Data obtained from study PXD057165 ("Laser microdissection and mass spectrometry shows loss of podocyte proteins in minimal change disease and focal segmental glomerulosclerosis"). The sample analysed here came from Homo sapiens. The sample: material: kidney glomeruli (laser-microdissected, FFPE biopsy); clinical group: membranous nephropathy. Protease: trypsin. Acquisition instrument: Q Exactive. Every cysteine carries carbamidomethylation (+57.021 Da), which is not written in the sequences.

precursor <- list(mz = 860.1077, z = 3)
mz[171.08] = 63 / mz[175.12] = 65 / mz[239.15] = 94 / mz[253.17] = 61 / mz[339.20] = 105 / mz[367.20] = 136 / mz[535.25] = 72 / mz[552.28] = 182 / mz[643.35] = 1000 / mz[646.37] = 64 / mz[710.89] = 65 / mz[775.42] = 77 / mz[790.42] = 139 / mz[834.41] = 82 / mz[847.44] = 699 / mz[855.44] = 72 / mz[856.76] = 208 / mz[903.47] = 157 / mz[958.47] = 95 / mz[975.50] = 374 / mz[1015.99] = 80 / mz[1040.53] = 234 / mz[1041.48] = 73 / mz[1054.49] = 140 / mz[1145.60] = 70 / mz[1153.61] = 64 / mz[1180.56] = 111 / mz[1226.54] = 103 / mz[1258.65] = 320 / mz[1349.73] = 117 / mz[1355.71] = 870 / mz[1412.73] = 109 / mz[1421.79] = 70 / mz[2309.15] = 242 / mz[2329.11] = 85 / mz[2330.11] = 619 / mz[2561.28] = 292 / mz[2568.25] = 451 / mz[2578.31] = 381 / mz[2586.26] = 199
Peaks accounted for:
2578.31: precursor
1040.53: y9
903.47: y8
1349.73: y12
958.47: b17-NH3++
775.42: y7
175.12: y1
710.89: y13++
1153.61: y10
646.37: y6
253.17: b2-H2O
Candidate peptides:
* QK[Methyl]PDGVFQEDAPVIHQEMIGGLR | 20%
* QKPDGVFQE[Methyl]DAPVIHQEMIGGLR | 5%
* another sequence or form | 75%
Too few site-determining ions to place the modification firmly.
Neutral mass: 2577.301 Da